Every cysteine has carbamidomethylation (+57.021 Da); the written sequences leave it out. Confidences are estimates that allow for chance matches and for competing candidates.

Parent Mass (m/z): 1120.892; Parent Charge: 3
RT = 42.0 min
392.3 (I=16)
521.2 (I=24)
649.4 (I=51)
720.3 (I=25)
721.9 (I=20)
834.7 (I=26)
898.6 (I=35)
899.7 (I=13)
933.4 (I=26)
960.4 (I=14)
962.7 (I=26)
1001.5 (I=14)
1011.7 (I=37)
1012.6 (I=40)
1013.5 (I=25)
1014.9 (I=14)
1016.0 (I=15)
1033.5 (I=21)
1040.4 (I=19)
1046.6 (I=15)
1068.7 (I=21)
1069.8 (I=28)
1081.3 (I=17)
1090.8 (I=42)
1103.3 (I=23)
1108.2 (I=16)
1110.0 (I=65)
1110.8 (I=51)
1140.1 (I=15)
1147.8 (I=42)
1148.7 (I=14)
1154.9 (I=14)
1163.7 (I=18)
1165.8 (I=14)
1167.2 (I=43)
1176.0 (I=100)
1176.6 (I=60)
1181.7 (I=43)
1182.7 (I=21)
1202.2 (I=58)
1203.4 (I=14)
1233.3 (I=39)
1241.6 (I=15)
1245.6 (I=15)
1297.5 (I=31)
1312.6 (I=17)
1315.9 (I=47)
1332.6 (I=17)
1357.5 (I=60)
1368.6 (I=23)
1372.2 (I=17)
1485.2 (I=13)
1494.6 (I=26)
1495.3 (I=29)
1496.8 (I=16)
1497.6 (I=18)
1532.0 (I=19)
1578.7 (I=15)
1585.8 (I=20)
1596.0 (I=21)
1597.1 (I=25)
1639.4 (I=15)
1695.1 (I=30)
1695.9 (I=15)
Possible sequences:
  IVVDTVAAELGLDEAVVGDLAYNAELAQEGCR 90%
Chemical formula: C144H234N38O52S | Calculated monoisotopic mass: 3359.6555 Da | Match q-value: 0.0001 | Precursor neutral mass: 3359.654 Da
Interpreted peaks:
392.3 (I=16) "y3"
521.2 (I=24) "y4"
649.4 (I=51) "y5"
720.3 (I=25) "y6"
721.9 (I=20) "?"
834.7 (I=26) "?"
898.6 (I=35) "b9"
899.7 (I=13) "b9+i"
933.4 (I=26) "y17²⁺"
960.4 (I=14) "?"
962.7 (I=26) "y8"
1001.5 (I=14) "?"
1011.7 (I=37) "b10"
1012.6 (I=40) "?"
1013.5 (I=25) "?"
1014.9 (I=14) "?"
1016.0 (I=15) "?"
1033.5 (I=21) "y9"
1040.4 (I=19) "?"
1046.6 (I=15) "?"
1068.7 (I=21) "b11"
1069.8 (I=28) "?"
1081.3 (I=17) "?"
1090.8 (I=42) "y20²⁺"
1103.3 (I=23) "?"
1108.2 (I=16) "?"
1110.0 (I=65) "?"
1110.8 (I=51) "?"
1140.1 (I=15) "?"
1147.8 (I=42) "?"
1148.7 (I=14) "?"
1154.9 (I=14) "?"
1163.7 (I=18) "b12-H2O"
1165.8 (I=14) "?"
1167.2 (I=43) "?"
1176.0 (I=100) "y22²⁺"
1176.6 (I=60) "?"
1181.7 (I=43) "b12"
1182.7 (I=21) "b12+i"
1202.2 (I=58) "?"
1203.4 (I=14) "?"
1233.3 (I=39) "?"
1241.6 (I=15) "?"
1245.6 (I=15) "?"
1297.5 (I=31) "?"
1312.6 (I=17) "b26-H2O²⁺"
1315.9 (I=47) "?"
1332.6 (I=17) "?"
1357.5 (I=60) "?"
1368.6 (I=23) "?"
1372.2 (I=17) "?"
1485.2 (I=13) "b29²⁺"
1494.6 (I=26) "y13"
1495.3 (I=29) "?"
1496.8 (I=16) "b15"
1497.6 (I=18) "b15+i"
1532.0 (I=19) "?"
1578.7 (I=15) "?"
1585.8 (I=20) "?"
1596.0 (I=21) "b16"
1597.1 (I=25) "b16+i"
1639.4 (I=15) "?"
1695.1 (I=30) "b17"
1695.9 (I=15) "b17+i"

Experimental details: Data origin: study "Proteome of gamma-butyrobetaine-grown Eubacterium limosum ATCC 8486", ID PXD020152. Species sampled: Eubacterium limosum. Conditions of this sample: strain: ATCC 8486; genome: CP019962.1; material: cells; treatment: gamma-butyrobetaine as growth substrate; dose: 50 mM; medium: defined anaerobic low salt medium. Proteolytic enzyme: trypsin. Analysis was carried out on Orbitrap Fusion. Fragment tolerance: 0.5 m/z.